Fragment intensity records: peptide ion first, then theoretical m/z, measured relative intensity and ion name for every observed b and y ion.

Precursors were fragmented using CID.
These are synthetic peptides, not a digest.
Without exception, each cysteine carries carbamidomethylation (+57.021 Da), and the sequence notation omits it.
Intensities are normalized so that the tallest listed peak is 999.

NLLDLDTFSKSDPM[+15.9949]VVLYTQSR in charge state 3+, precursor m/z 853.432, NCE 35
605.318 -> 999 [y10^2], 896.445 -> 799 [b16^2], 654.321 -> 729 [y5], 952.987 -> 719 [b17^2], 767.405 -> 639 [y6],
1109.538 -> 589 [y19^2], 1166.080 -> 460 [y20^2], 866.473 -> 450 [y7], 1349.658 -> 420 [b12], 887.446 -> 390 [y15^2],
995.483 -> 370 [y17^2], 1034.519 -> 350 [b18^2], 491.257 -> 310 [y4], 797.377 -> 270 [b14^2], 1085.043 -> 240 [b19^2],
813.911 -> 220 [y14^2], 937.969 -> 220 [y16^2], 770.395 -> 200 [y13^2], 965.541 -> 150 [y8], 932.472 -> 110 [b8],
1052.025 -> 110 [y18^2], 1149.072 -> 110 [b20^2], 785.404 -> 100 [b7], 341.218 -> 90 [b3], 390.210 -> 90 [y3],
675.333 -> 90 [b12^2], 684.356 -> 90 [b6], 1209.630 -> 90 [y10], 456.245 -> 80 [b4], 723.859 -> 80 [b13^2],
1019.504 -> 80 [b9], 1192.588 -> 80 [b21^2], 569.329 -> 70 [b5], 662.832 -> 60 [y11^2], 706.348 -> 60 [y12^2],
1147.599 -> 50 [b10], 262.151 -> 40 [y2], 1112.577 -> 40 [y9], 1234.631 -> 40 [b11], 617.819 -> 30 [b11^2],
1222.623 -> 20 [y21^2], 1411.689 -> 20 [y12], 1446.711 -> 20 [b13], 574.303 -> 10 [b10^2], 1324.657 -> 10 [y11]

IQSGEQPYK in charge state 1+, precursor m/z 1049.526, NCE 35
808.384 -> 999 [y7], 407.229 -> 539 [y3], 903.421 -> 240 [b8], 643.305 -> 230 [b6], 721.352 -> 220 [y6],
535.287 -> 150 [y4], 515.246 -> 120 [b5], 936.442 -> 60 [y8], 664.330 -> 50 [y5], 310.176 -> 40 [y2],
740.357 -> 30 [b7]

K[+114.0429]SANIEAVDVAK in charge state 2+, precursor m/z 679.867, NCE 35
1029.557 -> 999 [y10], 731.393 -> 889 [y7], 958.520 -> 639 [y9], 432.245 -> 559 [y4], 628.341 -> 539 [b5],
602.351 -> 440 [y6], 844.477 -> 440 [y8], 757.384 -> 330 [b6], 1042.516 -> 310 [b9], 515.257 -> 300 [b4],
1116.589 -> 300 [y11], 927.489 -> 270 [b8], 531.314 -> 260 [y5], 828.421 -> 230 [b7], 317.218 -> 220 [y3],
1141.585 -> 210 [b10], 401.214 -> 190 [b3], 1212.622 -> 190 [b11], 571.296 -> 180 [b10^2], 330.177 -> 170 [b2],
218.150 -> 130 [y2], 521.762 -> 130 [b9^2], 558.798 -> 100 [y11^2], 606.815 -> 90 [b11^2], 479.764 -> 70 [y9^2],
464.248 -> 50 [b8^2], 379.196 -> 30 [b6^2], 366.200 -> 20 [y7^2]

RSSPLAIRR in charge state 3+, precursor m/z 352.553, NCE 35
450.275 -> 999 [y8^2], 441.269 -> 586 [b8^2], 175.119 -> 568 [y1], 331.220 -> 568 [y2], 314.716 -> 207 [y5^2],
541.309 -> 207 [b5], 406.759 -> 172 [y7^2], 428.225 -> 155 [b4], 612.346 -> 138 [b6], 515.341 -> 121 [y4],
214.616 -> 103 [b4^2], 258.174 -> 103 [y4^2], 444.304 -> 103 [y3], 306.677 -> 86 [b6^2], 222.656 -> 69 [y3^2],
363.219 -> 69 [b7^2], 725.478 -> 69 [y6], 244.140 -> 34 [b2], 271.158 -> 34 [b5^2]

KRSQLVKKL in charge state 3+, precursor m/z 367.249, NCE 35
484.822 -> 999 [b8^2], 486.322 -> 458 [y8^2], 420.774 -> 250 [b7^2], 132.102 -> 125 [y1], 260.197 -> 125 [y2],
388.292 -> 125 [y3], 487.360 -> 125 [y4], 285.203 -> 83 [b2], 712.446 -> 42 [b6]

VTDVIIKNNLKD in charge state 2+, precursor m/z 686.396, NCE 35
844.489 -> 999 [y7], 957.573 -> 759 [y8], 1110.652 -> 719 [b10], 528.303 -> 669 [b5], 731.405 -> 639 [y6],
586.338 -> 500 [y10^2], 316.150 -> 370 [b3], 636.862 -> 370 [y11^2], 415.219 -> 330 [b4], 603.310 -> 330 [y5],
641.387 -> 300 [b6], 1171.668 -> 160 [y10], 262.140 -> 140 [y2], 619.877 -> 140 [b11^2], 997.568 -> 120 [b9],
1056.641 -> 100 [y9], 489.267 -> 70 [y4], 883.525 -> 60 [b8], 375.224 -> 50 [y3], 479.290 -> 50 [y8^2],
555.830 -> 40 [b10^2], 769.482 -> 30 [b7], 201.123 -> 20 [b2], 499.287 -> 20 [b9^2], 385.245 -> 10 [b7^2],
442.266 -> 10 [b8^2]

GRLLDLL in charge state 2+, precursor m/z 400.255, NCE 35
668.409 -> 999 [b6], 334.708 -> 240 [b6^2], 132.102 -> 230 [y1], 440.298 -> 170 [b4], 555.325 -> 170 [b5],
245.186 -> 110 [y2], 360.213 -> 90 [y3], 214.130 -> 20 [b2], 586.381 -> 20 [y5], 327.214 -> 10 [b3]

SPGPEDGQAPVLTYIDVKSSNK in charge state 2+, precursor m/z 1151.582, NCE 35
1059.539 -> 999 [y20^2], 1463.810 -> 659 [y13], 1719.928 -> 330 [y16], 1108.066 -> 230 [y21^2], 1640.780 -> 210 [b16],
662.383 -> 200 [y6], 1534.848 -> 200 [y14], 1031.029 -> 190 [y19^2], 1053.557 -> 170 [y9], 1267.689 -> 150 [y11],
777.410 -> 130 [y7], 860.467 -> 110 [y16^2], 839.353 -> 100 [b9], 890.494 -> 100 [y8], 1035.474 -> 90 [b11],
1078.529 -> 90 [b21^2], 1525.753 -> 80 [b15], 563.315 -> 60 [y5], 583.236 -> 60 [b6], 1739.849 -> 60 [b17],
1867.944 -> 60 [b18], 435.220 -> 50 [y4], 1249.606 -> 50 [b13], 768.316 -> 40 [b8], 977.991 -> 40 [b19^2],
732.409 -> 30 [y13^2], 1154.605 -> 30 [y10], 1834.954 -> 30 [y17], 468.209 -> 20 [b5], 917.981 -> 20 [y17^2],
936.406 -> 20 [b10], 1412.669 -> 20 [b14], 1662.906 -> 20 [y15], 934.475 -> 10 [b18^2], 1021.507 -> 10 [b20^2],
1954.976 -> 10 [b19]

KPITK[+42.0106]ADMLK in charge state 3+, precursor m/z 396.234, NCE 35
577.301 -> 999 [y5], 506.264 -> 809 [y4], 341.218 -> 699 [b6^2], 305.700 -> 659 [b5^2], 481.273 -> 549 [y8^2],
374.207 -> 330 [y6^2], 226.155 -> 270 [b2], 424.731 -> 250 [y7^2], 520.794 -> 210 [b9^2], 440.287 -> 180 [b4],
610.392 -> 180 [b5], 289.154 -> 170 [y5^2], 147.113 -> 140 [y1], 339.239 -> 140 [b3], 464.252 -> 120 [b8^2],
391.237 -> 110 [y3], 260.197 -> 100 [y2], 529.799 -> 60 [y9^2], 253.636 -> 50 [y4^2], 681.429 -> 30 [b6],
747.407 -> 30 [y6], 927.497 -> 30 [b8], 796.456 -> 20 [b7]

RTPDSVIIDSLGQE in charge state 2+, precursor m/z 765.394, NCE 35
882.504 -> 999 [b8], 1197.647 -> 569 [b11], 656.336 -> 549 [b6], 648.284 -> 390 [y6], 997.531 -> 390 [b9],
874.452 -> 300 [y8], 691.867 -> 290 [b13^2], 1084.563 -> 210 [b10], 533.257 -> 180 [y5], 1254.669 -> 180 [b12],
627.838 -> 140 [b12^2], 333.140 -> 130 [y3], 769.420 -> 130 [b7], 470.236 -> 110 [b4], 446.225 -> 90 [y4],
1272.632 -> 90 [y12], 542.785 -> 80 [b10^2], 258.156 -> 70 [b2], 599.327 -> 70 [b11^2], 557.268 -> 50 [b5],
276.119 -> 40 [y2], 441.756 -> 40 [b8^2], 1060.552 -> 30 [y10], 973.520 -> 20 [y9], 385.214 -> 10 [b7^2],
499.269 -> 10 [b9^2], 1382.727 -> 10 [b13]